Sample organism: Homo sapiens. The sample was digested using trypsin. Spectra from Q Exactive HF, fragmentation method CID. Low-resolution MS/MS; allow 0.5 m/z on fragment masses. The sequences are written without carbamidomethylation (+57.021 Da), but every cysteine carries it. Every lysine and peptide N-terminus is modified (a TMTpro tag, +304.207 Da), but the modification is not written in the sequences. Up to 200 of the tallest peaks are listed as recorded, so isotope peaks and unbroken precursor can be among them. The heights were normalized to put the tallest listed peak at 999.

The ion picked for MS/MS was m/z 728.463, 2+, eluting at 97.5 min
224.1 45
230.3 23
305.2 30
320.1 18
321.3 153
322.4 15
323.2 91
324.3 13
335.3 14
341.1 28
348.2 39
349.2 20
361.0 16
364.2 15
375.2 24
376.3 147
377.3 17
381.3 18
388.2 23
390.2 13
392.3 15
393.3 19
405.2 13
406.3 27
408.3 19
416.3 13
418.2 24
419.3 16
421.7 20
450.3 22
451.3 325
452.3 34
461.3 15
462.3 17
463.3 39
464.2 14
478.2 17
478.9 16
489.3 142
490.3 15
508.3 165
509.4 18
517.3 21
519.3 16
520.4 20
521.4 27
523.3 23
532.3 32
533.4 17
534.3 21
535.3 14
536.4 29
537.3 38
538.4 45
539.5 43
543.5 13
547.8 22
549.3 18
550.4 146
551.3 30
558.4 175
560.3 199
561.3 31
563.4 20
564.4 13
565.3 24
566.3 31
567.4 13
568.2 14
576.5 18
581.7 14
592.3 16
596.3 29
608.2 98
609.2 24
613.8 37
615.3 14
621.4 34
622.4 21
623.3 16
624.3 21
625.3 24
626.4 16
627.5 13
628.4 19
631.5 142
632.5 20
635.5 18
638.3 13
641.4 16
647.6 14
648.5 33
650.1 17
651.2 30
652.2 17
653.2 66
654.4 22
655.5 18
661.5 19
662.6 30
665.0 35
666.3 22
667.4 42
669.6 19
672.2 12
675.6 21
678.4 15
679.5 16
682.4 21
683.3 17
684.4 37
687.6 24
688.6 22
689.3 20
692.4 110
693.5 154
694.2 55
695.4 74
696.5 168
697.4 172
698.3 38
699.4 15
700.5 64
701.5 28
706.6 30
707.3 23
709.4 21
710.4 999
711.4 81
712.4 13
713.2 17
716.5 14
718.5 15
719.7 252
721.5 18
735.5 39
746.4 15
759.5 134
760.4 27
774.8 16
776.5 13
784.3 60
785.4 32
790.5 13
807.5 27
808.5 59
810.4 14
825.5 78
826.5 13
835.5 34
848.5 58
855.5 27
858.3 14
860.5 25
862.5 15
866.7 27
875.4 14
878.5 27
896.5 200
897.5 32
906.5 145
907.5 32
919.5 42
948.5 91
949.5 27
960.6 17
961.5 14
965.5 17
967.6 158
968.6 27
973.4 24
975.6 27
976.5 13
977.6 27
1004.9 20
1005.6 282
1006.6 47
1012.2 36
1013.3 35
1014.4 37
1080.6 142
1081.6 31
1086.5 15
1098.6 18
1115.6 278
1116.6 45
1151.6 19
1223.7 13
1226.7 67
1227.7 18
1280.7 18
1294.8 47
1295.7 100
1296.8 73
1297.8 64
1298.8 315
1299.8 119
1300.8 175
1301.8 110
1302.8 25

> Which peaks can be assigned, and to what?
y(1) = 451.3; y(2) = 550.4; y(3) = 697.4; y(4) = 825.5; y(5) = 896.5; y(6) = 967.6; y(7) = 1080.6; b(1) = 376.3; b(2) = 489.3; b(3) = 560.3; b(4) = 631.5; b(5) = 759.5; b(6) = 906.5; b(7) = 1005.6; y(4)-NH3 = 808.5; a(1) = 348.2; precursor-H2O(2+) = 719.7; b(1) isotope = 377.3; y(1) isotope = 452.3; b(2) isotope = 490.3; y(2) isotope = 551.3; b(3) isotope = 561.3; b(4) isotope = 632.5; y(3) isotope = 698.3; b(5) isotope = 760.4; y(4) isotope = 826.5; y(5) isotope = 897.5; b(6) isotope = 907.5; y(6) isotope = 968.6; b(7) isotope = 1006.6; y(7) isotope = 1081.6

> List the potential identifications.
ALAAQFVK
Estimated confidence: 99%

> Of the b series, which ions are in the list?
b1, b2, b3, b4, b5, b6 and b7.